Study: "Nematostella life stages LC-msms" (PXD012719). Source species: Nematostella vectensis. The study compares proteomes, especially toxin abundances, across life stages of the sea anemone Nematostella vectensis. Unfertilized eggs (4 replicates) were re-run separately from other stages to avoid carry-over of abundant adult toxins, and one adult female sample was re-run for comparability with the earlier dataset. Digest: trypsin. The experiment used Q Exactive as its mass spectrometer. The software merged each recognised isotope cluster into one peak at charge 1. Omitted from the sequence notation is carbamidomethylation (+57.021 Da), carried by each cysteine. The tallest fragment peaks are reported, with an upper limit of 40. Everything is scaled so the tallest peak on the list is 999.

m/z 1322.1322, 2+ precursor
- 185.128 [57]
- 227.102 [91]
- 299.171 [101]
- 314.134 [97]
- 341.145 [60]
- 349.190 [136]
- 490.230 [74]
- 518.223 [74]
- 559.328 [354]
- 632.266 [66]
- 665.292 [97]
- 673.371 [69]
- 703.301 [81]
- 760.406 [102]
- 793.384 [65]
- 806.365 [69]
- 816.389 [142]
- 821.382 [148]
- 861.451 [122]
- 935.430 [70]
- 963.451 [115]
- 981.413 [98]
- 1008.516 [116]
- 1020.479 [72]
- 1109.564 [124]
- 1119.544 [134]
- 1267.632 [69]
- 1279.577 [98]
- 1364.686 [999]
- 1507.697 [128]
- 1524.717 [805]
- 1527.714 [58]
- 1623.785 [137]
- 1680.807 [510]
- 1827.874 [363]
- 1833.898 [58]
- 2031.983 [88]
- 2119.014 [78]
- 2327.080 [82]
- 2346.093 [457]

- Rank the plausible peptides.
    AINPESGFFGVCPGTTFTSNPIAMK (99%)

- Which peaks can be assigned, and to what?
  349.190,y3
559.328,y5
673.371,y6
760.406,y7
861.451,y8
1008.516,y9
1109.564,y10
1267.632,y12
1364.686,y13
1524.717,y14
1623.785,y15
1680.807,y16
1827.874,y17
2031.983,y19
2119.014,y20
185.128,b2
299.171,b3
816.389,b8
963.451,b9
1020.479,b10
1119.544,b11
1279.577,b12
1507.697,y14-NH3
2327.080,y22-H2O
227.102,internal PE
314.134,internal PES
341.145,internal NPE
518.223,internal PESGF
665.292,internal PESGFF

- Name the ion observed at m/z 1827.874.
  m/z 1827.874 is identified as y17, representing the last 17 residues (FGVCPGTTFTSNPIAMK), charge 1+.